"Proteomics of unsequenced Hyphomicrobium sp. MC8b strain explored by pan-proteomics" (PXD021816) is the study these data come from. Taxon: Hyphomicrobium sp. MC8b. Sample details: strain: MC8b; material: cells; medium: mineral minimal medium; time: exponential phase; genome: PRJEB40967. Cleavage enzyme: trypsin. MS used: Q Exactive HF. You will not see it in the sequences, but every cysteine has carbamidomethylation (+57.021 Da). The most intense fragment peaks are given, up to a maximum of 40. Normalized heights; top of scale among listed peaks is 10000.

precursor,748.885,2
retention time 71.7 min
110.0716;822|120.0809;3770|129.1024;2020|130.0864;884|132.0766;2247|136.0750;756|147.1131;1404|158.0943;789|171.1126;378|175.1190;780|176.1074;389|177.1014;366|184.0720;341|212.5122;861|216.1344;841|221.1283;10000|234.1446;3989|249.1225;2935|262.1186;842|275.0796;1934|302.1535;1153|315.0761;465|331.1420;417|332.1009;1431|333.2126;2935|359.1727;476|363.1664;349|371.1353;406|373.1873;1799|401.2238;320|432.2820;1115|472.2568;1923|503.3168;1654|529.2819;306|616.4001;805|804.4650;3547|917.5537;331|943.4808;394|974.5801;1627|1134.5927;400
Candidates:
1) TFNCGIGMIAVVSK - firm
Calculated mass: 1495.7527 Da
Share of listed intensity explained: 81%
Backbone bonds with an ion: 11 of 13
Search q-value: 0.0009
Ion assignments:
y1: 147.1131
y2: 234.1446
y3: 333.2126
y4: 432.2820
y5: 503.3168
y6: 616.4001
y8: 804.4650
y9: 917.5537
y10: 974.5801
y11: 1134.5927
b2: 249.1225
b3: 363.1664
y1-H2O: 129.1024
y1-NH3: 130.0864
y2-H2O: 216.1344
a2: 221.1283
internal-GI: 171.1126
internal-FN: 262.1186
internal-NC: 275.0796
internal-IGM: 302.1535
internal-CGI: 331.1420
internal-NCG: 332.1009
internal-GIGM: 359.1727
internal-GMIA: 373.1873
Imm-F: 120.0809